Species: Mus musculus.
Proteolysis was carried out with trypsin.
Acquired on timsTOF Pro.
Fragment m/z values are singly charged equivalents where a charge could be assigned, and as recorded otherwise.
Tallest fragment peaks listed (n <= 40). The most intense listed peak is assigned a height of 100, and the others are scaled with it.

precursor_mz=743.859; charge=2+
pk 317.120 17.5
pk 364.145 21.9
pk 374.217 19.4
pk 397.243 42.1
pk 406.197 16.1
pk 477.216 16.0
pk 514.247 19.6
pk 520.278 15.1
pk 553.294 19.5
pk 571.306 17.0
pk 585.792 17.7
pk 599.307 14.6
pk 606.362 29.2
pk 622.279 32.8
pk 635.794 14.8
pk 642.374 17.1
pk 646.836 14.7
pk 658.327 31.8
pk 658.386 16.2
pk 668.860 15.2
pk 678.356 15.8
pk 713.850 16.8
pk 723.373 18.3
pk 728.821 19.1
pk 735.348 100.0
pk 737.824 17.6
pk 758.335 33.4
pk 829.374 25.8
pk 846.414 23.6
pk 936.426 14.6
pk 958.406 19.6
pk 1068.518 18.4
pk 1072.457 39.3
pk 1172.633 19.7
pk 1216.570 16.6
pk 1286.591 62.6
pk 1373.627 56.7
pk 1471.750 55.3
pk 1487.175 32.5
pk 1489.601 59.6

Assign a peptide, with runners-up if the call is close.
LSK(hib)NEAFDDSFK, probable, 90%

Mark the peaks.
b3-H2O+ = 397.243; parent-NH3++ = 735.348; y6+ = 758.335; y7+ = 829.374; y8+ = 958.406; y9+ = 1072.457; y10+ = 1286.591; y11+ = 1373.627

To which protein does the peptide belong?
Nesprin-2 (Syne2, Q6ZWQ0), residues 3096 to 3107.

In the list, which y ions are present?
y6, y7, y8, y9, y10 and y11.

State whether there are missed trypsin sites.
Zero.